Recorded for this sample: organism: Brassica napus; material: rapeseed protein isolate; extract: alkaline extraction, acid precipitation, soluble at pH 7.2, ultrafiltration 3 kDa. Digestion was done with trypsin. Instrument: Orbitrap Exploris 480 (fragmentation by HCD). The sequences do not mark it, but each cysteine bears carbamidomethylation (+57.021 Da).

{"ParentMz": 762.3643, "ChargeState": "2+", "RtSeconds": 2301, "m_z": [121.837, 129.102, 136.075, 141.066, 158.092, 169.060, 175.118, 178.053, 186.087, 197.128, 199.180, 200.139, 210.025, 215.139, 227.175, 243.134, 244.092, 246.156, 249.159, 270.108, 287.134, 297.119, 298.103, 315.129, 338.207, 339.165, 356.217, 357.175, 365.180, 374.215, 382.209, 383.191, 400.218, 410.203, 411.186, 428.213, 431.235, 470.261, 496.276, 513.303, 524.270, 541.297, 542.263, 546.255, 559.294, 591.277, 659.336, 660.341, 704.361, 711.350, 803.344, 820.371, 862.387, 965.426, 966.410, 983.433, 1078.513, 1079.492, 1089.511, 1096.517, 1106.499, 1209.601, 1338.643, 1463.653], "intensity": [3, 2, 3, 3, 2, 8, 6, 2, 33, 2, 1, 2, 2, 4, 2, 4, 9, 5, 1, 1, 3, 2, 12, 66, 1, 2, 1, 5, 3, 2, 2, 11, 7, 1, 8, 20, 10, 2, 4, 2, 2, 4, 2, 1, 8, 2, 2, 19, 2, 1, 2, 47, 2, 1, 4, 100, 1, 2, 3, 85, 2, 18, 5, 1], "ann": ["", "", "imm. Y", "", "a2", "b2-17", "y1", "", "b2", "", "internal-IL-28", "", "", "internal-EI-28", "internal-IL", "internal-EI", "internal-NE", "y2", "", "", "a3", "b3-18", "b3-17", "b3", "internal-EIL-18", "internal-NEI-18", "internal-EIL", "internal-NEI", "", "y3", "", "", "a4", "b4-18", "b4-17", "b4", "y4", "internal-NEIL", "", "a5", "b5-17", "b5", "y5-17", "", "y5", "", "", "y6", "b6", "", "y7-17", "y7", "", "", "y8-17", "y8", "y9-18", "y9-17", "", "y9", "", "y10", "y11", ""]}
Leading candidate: ANEILYCTQGQAR
Assignment confidence: 99%
Modified residues: only the fixed ones; Theoretical neutral mass: 1522.7198 Da; Matched intensity: 91%; Bond coverage: 11 of 12; Precursor neutral mass: 1522.714 Da; Termini: one end was not made by the enzyme; Order taken from the database: A1-N2